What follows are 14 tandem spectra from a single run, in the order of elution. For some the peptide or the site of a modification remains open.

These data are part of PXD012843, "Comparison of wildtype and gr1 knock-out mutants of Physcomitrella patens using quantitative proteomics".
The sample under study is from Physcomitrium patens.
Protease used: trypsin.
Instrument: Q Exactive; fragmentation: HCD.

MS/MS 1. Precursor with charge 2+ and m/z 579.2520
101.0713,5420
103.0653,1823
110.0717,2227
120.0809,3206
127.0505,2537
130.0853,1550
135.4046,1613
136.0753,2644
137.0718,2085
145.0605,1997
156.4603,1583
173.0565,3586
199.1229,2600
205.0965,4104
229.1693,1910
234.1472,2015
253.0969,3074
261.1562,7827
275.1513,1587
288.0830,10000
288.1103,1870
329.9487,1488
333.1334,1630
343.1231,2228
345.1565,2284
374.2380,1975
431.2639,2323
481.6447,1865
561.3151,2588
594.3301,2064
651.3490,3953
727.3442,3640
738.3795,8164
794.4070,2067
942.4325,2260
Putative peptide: GDDMSGYGLGGK via the M+1 peak - 99%
Interpreted peaks: y1-NH3 at 130.09, immonium Y at 136.08, a2 at 145.06, b2 at 173.06, y3 at 261.16, b3 at 288.08, y4 at 374.24, y5 at 431.26, y6 at 594.33, y7 at 651.35, y8 at 738.38

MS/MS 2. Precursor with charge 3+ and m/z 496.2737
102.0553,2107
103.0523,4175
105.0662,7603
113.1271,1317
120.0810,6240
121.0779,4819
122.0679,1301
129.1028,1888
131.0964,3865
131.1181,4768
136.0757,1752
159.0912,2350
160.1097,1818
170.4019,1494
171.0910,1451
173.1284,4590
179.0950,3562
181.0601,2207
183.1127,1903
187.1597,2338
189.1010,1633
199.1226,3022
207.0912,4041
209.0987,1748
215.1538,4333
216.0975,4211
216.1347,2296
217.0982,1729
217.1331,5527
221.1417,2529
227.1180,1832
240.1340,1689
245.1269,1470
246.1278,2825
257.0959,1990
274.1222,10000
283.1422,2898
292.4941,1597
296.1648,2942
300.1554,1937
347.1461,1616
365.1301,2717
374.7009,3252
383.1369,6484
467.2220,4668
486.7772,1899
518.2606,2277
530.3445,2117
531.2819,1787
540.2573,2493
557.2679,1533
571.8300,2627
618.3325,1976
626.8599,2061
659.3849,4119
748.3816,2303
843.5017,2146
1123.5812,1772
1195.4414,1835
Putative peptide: SQQAVEAIENLRK via the M+1 peak - 90%
Interpreted peaks: immonium E at 102.06, y1-H2O at 129.10, b2 at 216.10, y8++ at 486.78, y4 at 530.34, y10++ at 571.83, y11-H2O++ at 626.86, y5 at 659.38, y7 at 843.50

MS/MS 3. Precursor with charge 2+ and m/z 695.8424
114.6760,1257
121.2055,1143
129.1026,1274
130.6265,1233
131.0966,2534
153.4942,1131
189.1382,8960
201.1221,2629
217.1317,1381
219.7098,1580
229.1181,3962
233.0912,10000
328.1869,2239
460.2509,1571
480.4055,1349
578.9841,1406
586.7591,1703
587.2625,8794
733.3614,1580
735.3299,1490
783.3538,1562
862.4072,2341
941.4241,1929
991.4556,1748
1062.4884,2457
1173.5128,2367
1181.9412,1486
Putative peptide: LDVAEEC[Carbamidomethyl]LNQAK via the M+1 peak - 99%
Interpreted peaks: y1-H2O at 129.10, a2 at 201.12, b2 at 229.12, b3 at 328.19, y4 at 460.25, y6 at 733.36, y7 at 862.41, y8 at 991.46, y9 at 1062.49

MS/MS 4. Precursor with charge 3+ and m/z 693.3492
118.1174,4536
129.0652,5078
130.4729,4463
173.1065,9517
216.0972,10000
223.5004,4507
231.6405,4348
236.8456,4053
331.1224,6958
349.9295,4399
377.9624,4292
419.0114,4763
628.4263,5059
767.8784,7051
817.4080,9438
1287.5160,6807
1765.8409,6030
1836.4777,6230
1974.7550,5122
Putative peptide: TNDIVNM[Oxidation]QITERDEAALK via the M+1 peak - 60%; anything else - 40%
Interpreted peaks: b2 at 216.10, b3 at 331.12, y13++ at 767.88, y14++ at 817.41

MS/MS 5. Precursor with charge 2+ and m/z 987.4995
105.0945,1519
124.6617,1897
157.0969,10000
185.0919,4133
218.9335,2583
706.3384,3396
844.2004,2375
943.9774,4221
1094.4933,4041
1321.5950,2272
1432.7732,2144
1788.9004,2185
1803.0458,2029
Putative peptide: SPPGTVLNLSEATTENAGSK via the M+1 peak - 60%; anything else - 40%
Interpreted peaks: a2 at 157.10, b2 at 185.09, y7 at 706.34, y11 at 1094.49, y18 at 1788.90

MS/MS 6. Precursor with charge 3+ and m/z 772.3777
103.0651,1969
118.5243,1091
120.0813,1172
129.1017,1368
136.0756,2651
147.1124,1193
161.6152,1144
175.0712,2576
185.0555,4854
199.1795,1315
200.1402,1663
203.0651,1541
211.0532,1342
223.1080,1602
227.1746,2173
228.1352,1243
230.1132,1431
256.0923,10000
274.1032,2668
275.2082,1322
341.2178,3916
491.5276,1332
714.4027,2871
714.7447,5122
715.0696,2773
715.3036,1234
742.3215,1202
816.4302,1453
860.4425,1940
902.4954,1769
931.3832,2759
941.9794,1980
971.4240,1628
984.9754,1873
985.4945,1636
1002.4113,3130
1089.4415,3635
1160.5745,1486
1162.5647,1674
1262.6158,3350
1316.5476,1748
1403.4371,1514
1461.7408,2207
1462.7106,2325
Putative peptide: DSAASYSGISLTEEAQAEDIKK via the M+2 peak - 90%
Interpreted peaks: y1-H2O at 129.10, immonium Y at 136.08, y1 at 147.11, a2 at 175.07, b2-H2O at 185.06, b2 at 203.07, int SAA at 230.11, b3-H2O at 256.09, b3 at 274.10, y2 at 275.21, y15++ at 816.43, y8 at 902.50, y18++ at 984.98, y10 at 1160.57, y13 at 1461.74

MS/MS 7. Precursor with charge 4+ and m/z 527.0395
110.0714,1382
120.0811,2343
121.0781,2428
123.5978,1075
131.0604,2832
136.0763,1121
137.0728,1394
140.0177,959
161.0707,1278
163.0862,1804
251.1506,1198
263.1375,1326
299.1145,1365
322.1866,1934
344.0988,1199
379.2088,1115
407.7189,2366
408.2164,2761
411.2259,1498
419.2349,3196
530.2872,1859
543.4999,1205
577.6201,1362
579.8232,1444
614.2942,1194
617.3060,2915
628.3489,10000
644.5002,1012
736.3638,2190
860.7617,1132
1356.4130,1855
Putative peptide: LQHLDEIPVNQLRPEFR via the M+1 peak - 90%
Interpreted peaks: immonium H at 110.07, immonium F at 120.08, int HL at 251.15, y2 at 322.19, b3 at 379.21, y10+++ at 419.23, y8++ at 530.29, y9++ at 579.82, y10++ at 628.35, b6 at 736.36

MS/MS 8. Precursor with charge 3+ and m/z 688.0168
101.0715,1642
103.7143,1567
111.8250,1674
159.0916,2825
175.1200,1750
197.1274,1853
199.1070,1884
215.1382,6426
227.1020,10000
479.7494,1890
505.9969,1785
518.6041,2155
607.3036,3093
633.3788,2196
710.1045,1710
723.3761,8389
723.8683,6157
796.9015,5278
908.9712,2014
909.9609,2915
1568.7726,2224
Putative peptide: ELPEFPSEQAGDKPITFR via the M+1 peak - 90%
Interpreted peaks: immonium Q at 101.07, y1 at 175.12, a2 at 215.14, y5 at 633.38, y13++ at 723.38, y16++ at 909.96

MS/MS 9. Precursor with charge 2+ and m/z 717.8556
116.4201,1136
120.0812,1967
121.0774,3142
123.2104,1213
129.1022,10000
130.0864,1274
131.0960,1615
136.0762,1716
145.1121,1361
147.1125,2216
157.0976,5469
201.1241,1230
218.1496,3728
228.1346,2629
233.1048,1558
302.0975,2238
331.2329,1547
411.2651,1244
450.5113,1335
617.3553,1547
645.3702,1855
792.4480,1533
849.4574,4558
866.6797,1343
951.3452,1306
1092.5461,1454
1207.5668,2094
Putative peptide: GVADDQGFGWAIAK - 99%
Cleavage: one end was not made by the enzyme
Interpreted peaks: immonium F at 120.08, a2 at 129.10, y1-NH3 at 130.09, y1 at 147.11, b2 at 157.10, y2-NH3 at 201.12, y2 at 218.15, b3 at 228.13, int ADD at 302.10, y3 at 331.23, y6 at 645.37, y7 at 792.45, y8 at 849.46, y10 at 1092.55, y11 at 1207.57

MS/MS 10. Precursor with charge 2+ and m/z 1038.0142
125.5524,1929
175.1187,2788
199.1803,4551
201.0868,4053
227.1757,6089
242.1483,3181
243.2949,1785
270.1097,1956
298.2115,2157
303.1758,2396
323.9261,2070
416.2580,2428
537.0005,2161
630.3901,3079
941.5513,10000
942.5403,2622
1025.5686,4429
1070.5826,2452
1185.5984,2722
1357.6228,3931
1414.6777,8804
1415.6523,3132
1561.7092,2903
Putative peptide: LIAESFGGDDEPVDTLLQR - 99%
Cleavage: one end was not made by the enzyme
Interpreted peaks: y1 at 175.12, a2 at 199.18, int AE at 201.09, b2 at 227.18, int LQ at 242.15, b3 at 298.21, y2 at 303.18, y3 at 416.26, y5 at 630.39, y8 at 941.55, y9 at 1070.58, y10 at 1185.60, y13 at 1414.68

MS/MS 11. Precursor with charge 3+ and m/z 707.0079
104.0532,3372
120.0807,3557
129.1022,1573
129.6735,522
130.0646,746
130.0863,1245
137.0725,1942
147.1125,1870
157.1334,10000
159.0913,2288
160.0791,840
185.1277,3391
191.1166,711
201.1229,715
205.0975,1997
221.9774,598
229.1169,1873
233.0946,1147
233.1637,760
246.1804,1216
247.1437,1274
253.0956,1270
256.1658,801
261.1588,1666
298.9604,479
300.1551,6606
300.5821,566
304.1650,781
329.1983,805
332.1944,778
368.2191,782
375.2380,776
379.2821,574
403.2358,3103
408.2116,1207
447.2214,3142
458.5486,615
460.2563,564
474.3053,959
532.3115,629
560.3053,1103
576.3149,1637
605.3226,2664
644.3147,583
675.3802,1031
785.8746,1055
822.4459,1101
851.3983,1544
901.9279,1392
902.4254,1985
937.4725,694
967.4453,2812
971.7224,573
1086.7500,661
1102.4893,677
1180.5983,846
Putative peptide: ALMTMNEFDKDFVGSWVK via the M+1 peak - 99%
Interpreted peaks: immonium M at 104.05, immonium F at 120.08, y1-H2O at 129.10, y1-NH3 at 130.09, y1 at 147.11, a2 at 157.13, immonium W at 159.09, b2 at 185.13, int MT at 233.09, y2 at 246.18, int FV at 247.14, int FVG at 304.17, y5 at 576.31, y6 at 675.38, y13++ at 785.87, y7 at 822.45, y14++ at 851.40, y15++ at 901.93, y15++ isotope at 902.43, y8 at 937.47, y16++ at 967.45, y10 at 1180.60

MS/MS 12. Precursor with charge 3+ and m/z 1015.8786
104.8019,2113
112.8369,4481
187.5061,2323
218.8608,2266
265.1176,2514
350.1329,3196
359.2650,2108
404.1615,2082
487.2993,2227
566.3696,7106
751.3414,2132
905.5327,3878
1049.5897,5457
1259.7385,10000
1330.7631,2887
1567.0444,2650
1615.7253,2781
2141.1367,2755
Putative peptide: EYGLVDGVIGDGNPDIVAPIGSPIEPPKPK via the M+2 peak - 30%; EYGLVDGVIGDGNPDLVAPIGSPIEPPKPK via the M+2 peak - 30%; anything else - 40%
I/L variants: identical fragment masses.
Interpreted peaks under the best match: a2 at 265.12, b3 at 350.13, y5 at 566.37, y8 at 905.53, y10 at 1049.59, y12 at 1259.74, y13 at 1330.76

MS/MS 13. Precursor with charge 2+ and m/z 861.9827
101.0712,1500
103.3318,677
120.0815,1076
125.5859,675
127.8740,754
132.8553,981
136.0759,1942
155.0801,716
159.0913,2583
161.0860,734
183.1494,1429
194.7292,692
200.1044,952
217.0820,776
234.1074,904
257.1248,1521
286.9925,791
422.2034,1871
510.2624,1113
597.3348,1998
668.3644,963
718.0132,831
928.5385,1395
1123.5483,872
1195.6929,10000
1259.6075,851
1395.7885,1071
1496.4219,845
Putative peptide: GAQASLPAVFLAPIRPD - 90%
Cleavage: one end was not made by the enzyme
Interpreted peaks: a2 at 101.07, immonium F at 120.08, int AQ at 200.10, b3 at 257.12, b6-H2O at 510.26, y5 at 597.33, y6 at 668.36, y8 at 928.54, y11 at 1195.69, y13 at 1395.79

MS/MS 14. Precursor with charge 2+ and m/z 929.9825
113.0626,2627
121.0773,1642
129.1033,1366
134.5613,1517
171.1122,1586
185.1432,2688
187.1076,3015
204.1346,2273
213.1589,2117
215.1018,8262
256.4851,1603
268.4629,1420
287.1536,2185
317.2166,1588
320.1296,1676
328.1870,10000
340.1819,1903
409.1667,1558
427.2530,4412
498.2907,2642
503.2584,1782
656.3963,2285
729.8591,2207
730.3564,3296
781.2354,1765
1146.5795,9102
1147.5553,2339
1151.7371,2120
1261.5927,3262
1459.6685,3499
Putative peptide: DVIVAVDPDDYPEILGK via the M+1 peak - 99%
Interpreted peaks: y1-H2O at 129.10, int VA at 171.11, a2 at 187.11, y2 at 204.13, int VI at 213.16, b2 at 215.10, y3 at 317.22, b3 at 328.19, b4 at 427.25, b5 at 498.29, y6 at 656.40, y10 at 1146.58, y11 at 1261.59